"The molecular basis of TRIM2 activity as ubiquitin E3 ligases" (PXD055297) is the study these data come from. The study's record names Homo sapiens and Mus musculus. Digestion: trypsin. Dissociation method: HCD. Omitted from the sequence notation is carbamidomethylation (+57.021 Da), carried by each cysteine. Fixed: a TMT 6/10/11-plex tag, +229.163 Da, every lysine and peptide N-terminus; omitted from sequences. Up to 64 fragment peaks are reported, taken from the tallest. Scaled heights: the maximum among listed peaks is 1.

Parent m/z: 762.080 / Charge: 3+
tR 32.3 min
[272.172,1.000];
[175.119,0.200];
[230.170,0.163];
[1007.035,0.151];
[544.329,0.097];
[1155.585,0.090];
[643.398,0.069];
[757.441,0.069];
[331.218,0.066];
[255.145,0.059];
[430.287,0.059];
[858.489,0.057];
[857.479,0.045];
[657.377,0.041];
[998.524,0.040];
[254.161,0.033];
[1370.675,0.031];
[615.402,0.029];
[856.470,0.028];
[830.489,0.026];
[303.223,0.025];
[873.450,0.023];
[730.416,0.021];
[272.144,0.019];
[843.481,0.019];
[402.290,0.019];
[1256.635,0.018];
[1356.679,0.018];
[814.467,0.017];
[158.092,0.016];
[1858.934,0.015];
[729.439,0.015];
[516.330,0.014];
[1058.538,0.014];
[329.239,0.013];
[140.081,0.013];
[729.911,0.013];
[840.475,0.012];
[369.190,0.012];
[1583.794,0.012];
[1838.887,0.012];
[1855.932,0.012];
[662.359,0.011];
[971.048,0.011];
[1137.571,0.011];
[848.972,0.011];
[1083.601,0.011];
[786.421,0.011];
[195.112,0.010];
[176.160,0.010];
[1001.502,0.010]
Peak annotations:
- 175.119: y1+
- 272.172: y2+
- 331.218: b1+
- 430.287: b2+
- 544.329: b3+
- 643.398: b4+
- 757.441: b5+
- 858.489: b6+
- 857.479: b12++
- 1007.035: b15++
- 158.092: y1-NH3+
- 254.161: y2-H2O+
- 255.145: y2-NH3+
- 369.190: y3-H2O+
- 840.475: b6-H2O+
- 848.972: b12-NH3++
- 998.524: b15-NH3++
- 303.223: a1+
- 402.290: a2+
- 516.330: a3+
- 615.402: a4+
- 830.489: a6+
- 657.377: int. KPSD
- 856.470: int. PGQSEK
- 230.170: intact tag
Proposed peptide: TVNVNTPGQSEKPSDPR
Estimated probability: 99%
Chemical formula: C91[13C]8H164N26[15N]2O33 | Taxon: Mus musculus | Neutral mass: 2283.218 Da | Residues the ladder does not order: P7-K12, P13-D15